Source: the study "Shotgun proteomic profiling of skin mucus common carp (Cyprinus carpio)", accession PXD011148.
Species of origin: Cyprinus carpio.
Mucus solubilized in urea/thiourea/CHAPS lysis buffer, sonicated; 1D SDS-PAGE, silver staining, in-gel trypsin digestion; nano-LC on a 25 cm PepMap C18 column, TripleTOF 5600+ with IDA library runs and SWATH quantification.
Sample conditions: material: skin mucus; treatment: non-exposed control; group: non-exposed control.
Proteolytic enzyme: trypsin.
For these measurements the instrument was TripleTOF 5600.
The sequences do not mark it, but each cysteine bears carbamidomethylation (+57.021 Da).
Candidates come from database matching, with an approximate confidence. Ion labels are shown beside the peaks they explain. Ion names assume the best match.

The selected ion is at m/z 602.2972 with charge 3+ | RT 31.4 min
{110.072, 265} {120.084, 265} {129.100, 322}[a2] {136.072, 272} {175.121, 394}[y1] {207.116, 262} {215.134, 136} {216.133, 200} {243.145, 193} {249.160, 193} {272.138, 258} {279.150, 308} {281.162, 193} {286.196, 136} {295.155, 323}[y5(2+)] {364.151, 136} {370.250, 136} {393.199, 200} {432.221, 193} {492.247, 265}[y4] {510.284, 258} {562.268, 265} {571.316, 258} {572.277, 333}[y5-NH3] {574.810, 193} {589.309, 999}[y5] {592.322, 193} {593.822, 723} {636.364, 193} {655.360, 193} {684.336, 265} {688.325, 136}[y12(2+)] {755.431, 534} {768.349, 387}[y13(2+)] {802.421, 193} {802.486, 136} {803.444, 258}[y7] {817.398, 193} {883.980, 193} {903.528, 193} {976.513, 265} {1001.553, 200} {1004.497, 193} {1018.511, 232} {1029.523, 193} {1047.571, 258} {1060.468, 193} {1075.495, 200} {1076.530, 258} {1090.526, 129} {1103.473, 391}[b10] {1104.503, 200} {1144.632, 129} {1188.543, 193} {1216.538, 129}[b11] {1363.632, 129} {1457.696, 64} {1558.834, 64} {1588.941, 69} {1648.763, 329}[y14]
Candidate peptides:
* GVICGERDDTLPPGYR [90%]
Mods: only the fixed ones
Molecular formula: C76H121N23O26S
Error: +6.9 ppm
Intensity explained: 29%
Bond coverage: 8 of 15
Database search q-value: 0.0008
Precursor neutral mass: 1803.870 Da
Residues the ladder does not order: G1-V2, G5-D9, P13-Y15